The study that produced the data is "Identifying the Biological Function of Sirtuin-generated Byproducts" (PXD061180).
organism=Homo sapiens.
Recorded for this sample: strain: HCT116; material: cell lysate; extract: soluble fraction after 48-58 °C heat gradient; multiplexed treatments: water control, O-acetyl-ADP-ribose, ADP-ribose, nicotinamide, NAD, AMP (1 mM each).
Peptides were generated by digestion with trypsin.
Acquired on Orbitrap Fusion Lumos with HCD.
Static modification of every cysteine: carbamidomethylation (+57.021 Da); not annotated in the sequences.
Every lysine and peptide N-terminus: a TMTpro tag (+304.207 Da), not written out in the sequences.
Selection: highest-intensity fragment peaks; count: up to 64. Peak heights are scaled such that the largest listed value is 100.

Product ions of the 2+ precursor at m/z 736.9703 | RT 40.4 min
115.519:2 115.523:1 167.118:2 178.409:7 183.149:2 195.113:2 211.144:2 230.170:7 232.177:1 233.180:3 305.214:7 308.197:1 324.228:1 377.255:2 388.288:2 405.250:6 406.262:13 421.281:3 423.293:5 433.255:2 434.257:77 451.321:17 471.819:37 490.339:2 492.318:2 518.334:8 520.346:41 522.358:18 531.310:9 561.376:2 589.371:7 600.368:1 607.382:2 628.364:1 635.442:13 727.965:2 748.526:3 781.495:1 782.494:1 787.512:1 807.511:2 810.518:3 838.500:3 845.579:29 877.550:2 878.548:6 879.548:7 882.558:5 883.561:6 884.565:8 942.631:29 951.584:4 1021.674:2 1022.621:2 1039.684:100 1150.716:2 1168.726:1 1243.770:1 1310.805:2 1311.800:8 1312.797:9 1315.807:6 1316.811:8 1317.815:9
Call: EPPPLLAK
Probability correct: 99%
Mods: only the fixed ones
Chemical formula: C57[13C]14H119N11[15N]4O17
Share of listed intensity explained: 78%
Bond coverage: 7 of 7
Organism: Homo sapiens
Neutral mass: 1471.926 Da
Residues the ladder does not order: none
What each peak is:
115.519 2 n/a
115.523 1 n/a
167.118 2 internal-PP-CO
178.409 7 n/a
183.149 2 internal-PL-CO
195.113 2 internal-PP
211.144 2 internal-PL
230.170 7 n/a
232.177 1 n/a
233.180 3 n/a
305.214 7 intact tag
308.197 1 internal-PPL
324.228 1 internal-PLL
377.255 2 n/a
388.288 2 n/a
405.250 6 internal-PPPL
406.262 13 a1
421.281 3 internal-PPLL
423.293 5 y5 2+
433.255 2 n/a
434.257 77 b1
451.321 17 y1
471.819 37 y6 2+
490.339 2 n/a
492.318 2 internal-PPLLA
518.334 8 internal-PPPLL
520.346 41 y7 2+
522.358 18 y2
531.310 9 b2
561.376 2 n/a
589.371 7 internal-PPPLLA
600.368 1 a3
607.382 2 n/a
628.364 1 b3
635.442 13 y3
727.965 2 precursor-H2O 2+
748.526 3 y4
781.495 1 n/a
782.494 1 n/a
787.512 1 n/a
807.511 2 n/a
810.518 3 n/a
838.500 3 b5
845.579 29 y5
877.550 2 n/a
878.548 6 n/a
879.548 7 n/a
882.558 5 n/a
883.561 6 n/a
884.565 8 n/a
942.631 29 y6
951.584 4 b6
1021.674 2 n/a
1022.621 2 b7
1039.684 100 y7
1150.716 2 n/a
1168.726 1 n/a
1243.770 1 n/a
1310.805 2 n/a
1311.800 8 n/a
1312.797 9 n/a
1315.807 6 n/a
1316.811 8 n/a
1317.815 9 n/a